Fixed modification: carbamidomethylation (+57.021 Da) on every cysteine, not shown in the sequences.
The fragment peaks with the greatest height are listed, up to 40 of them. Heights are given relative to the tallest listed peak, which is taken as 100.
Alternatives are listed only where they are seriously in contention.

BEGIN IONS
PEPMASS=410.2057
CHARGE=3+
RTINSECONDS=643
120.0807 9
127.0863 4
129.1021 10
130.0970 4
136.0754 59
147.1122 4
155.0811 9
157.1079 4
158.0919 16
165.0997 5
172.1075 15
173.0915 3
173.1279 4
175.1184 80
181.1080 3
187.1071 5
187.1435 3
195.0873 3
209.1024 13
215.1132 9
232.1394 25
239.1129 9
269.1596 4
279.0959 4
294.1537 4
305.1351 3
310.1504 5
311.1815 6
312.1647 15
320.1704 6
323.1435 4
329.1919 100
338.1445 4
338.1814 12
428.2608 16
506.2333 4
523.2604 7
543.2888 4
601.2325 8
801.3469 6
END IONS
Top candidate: VTHANYDVPGR, probability 0.99
Mods: none
Chemical formula: C53H81N17O17
Theoretical neutral mass: 1227.5996 Da
Observed mass: 1227.595 Da
Peak annotations: {"y3": 329.1919, "y1": 175.1184, "imm. Y": 136.0754, "y2": 232.1394, "y4": 428.2608, "y1-NH3": 158.0919, "y3-NH3": 312.1647, "int(HA)": 209.1024, "b3": 338.1814, "int(TH)": 239.1129, "y2-NH3": 215.1132, "int(PG)": 155.0811, "b5": 523.2604, "b7": 801.3469, "b3-H2O": 320.1704, "y3-H2O": 311.1815, "y3++": 165.0997, "int(THA)": 310.1504, "a2": 173.1279, "int(YD)": 279.0959, "y1-H2O": 157.1079, "int(PG-CO)": 127.0863, "y5": 543.2888, "int(HAN)": 323.1435, "b5-NH3": 506.2333, "int(HA-CO)": 181.1080}

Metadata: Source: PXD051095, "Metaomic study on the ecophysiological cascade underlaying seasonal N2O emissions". Long-term metaproteomics, resolved with metagenomes, was combined with ex situ kinetic tests to study the ecophysiology of a nitrous oxide (N2O)-emitting wastewater treatment plant community across seasons. The aim was to find the environmental and operational triggers of nitrification imbalance that lead to N2O emissions. Runs are activated sludge biomass samples collected over time. Recorded for this sample: organism: wastewater treatment plant microbial community; extract: total protein, tryptic peptides. The digest was prepared with trypsin. The spectra come from Q Exactive Plus, and fragmentation was by HCD.